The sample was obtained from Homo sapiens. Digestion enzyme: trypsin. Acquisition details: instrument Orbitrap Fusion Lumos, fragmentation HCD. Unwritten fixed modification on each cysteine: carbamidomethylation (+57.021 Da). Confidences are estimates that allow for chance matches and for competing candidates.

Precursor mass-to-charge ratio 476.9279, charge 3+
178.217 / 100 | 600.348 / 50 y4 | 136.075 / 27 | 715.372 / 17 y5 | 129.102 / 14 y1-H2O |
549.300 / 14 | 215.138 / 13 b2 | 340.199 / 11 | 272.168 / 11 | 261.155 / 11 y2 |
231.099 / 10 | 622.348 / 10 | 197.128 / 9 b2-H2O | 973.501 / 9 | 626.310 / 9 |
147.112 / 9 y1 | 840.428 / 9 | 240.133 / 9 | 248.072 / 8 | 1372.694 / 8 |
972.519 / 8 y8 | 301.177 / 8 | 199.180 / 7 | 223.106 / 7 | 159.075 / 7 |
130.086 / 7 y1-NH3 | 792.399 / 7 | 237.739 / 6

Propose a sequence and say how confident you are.
LTELGTVDPK[+114.0429]NK, very high

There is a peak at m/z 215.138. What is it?
mz=215.138; ion=b2; description=the first 2 residues (LT), charge 1+